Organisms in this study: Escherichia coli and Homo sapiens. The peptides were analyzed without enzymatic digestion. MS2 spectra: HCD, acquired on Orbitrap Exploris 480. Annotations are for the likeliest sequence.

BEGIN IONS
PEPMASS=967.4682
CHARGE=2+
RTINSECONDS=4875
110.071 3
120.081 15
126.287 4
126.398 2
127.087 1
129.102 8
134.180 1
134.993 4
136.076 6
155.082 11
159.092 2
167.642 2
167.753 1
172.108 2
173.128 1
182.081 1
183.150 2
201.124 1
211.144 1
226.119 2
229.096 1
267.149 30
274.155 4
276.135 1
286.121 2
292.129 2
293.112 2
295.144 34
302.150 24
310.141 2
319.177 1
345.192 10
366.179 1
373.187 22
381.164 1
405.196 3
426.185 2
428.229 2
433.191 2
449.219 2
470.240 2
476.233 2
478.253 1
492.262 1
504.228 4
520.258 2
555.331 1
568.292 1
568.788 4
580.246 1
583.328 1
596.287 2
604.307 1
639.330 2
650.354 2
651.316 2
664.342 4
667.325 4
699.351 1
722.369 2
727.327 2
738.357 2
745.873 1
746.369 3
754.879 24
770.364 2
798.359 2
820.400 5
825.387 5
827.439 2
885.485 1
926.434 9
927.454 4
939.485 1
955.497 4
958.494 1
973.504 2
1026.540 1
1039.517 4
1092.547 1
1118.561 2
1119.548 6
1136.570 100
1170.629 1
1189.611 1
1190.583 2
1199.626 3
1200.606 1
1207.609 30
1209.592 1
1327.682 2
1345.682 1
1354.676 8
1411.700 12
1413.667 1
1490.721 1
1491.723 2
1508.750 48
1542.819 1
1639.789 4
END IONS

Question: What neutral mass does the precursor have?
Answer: Taking the proton mass 1.00728 off the m/z and then multiplying by 2 gives 1932.922 Da.

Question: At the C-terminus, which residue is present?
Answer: Tyrosine, written Y.

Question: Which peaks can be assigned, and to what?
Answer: F immonium 120.081; internal PG-CO 127.087; Y immonium 136.076; internal PG 155.082; y1 182.081; internal PL-CO 183.150; internal PL 211.144; a2 267.149; internal GFA 276.135; internal MPG 286.121; y2-H2O 292.129; y2-NH3 293.112; b2 295.144; internal PGF 302.150; y2 310.141; internal PGFA 373.187; b3 426.185; internal FMPG 433.191; internal PGFAP 470.240; y9++ 520.258; y10++ 568.788; internal PGFAPL 583.328; y11++ 604.307; b6 727.327; y6 738.357; y14-H2O++ 745.873; y14-NH3++ 746.369; y14++ 754.879; b7 798.359; y15++ 820.400; y7 825.387; y8 926.434; y9 1039.517; y10-H2O 1118.561; y10-NH3 1119.548; y10 1136.570; y11-NH3 1190.583; y11 1207.609; y12 1354.676; y13 1411.700; y14-NH3 1491.723; y14 1508.750; y15 1639.789

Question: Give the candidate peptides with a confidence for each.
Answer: FFMPGFAPLTSRGSQQY
Match confidence: very high, 99%

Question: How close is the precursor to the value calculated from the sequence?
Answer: m/z (calc) = 967.4669; error = +1.3 ppm.

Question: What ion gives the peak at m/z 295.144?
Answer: Ion b2 is the peak at m/z 295.144: the first 2 residues (FF), charge 1+.

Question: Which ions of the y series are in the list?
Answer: y1, y2, y6, y7, y8, y9, y10, y11, y12, y13, y14 and y15.

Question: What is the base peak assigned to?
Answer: At m/z 1136.570: y10, corresponding to the last 10 residues (PLTSRGSQQY), charge 1+.